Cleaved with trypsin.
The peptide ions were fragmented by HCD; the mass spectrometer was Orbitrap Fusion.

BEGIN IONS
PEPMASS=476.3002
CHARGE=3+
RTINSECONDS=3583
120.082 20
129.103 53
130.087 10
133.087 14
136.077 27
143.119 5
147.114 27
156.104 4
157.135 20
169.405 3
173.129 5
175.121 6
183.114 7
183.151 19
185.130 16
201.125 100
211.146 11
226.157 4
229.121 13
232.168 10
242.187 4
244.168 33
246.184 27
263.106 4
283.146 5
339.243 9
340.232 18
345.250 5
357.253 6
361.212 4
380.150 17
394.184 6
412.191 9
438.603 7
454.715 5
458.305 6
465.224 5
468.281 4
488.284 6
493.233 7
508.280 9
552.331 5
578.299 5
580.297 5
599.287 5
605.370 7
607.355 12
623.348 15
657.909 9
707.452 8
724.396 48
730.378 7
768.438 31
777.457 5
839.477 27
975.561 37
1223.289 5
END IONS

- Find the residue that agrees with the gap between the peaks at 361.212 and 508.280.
  It works out to 147.068, which fits phenylalanine (F) (residue mass 147.068).

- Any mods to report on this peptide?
  Modifications to report: none.

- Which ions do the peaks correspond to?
  147.114 (y(1) +K) | 246.184 (y(2) +V) | 361.212 (y(3) +D) | 508.280 (y(4) +F) | 607.355 (y(5) +V) | 777.457 (y(7) +GI) | 975.561 (y(9) +PT) | 488.284 (y(9)(2+)) | 552.331 (y(10)(2+) +K) | 438.603 (y(12)(3+) +PL) | 211.146 (b(2) +IP) | 707.452 (b(7)) | 129.103 (y(1)-H2O) | 130.087 (y(1)-NH3) | 183.151 (a(2)) | 339.243 (internal-PLK) | 120.082 (Imm-F)

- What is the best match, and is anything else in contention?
  IPLKPTGIVFDVK, firm
Probable second peptide in the scan: IAYFTLPK [z=2] - 185.130 (b(2)) | 244.168 (y(2)) | 357.253 (y(3)) | 458.305 (y(4)) | 605.370 (y(5)) | 768.438 (y(6)) | 839.477 (y(7))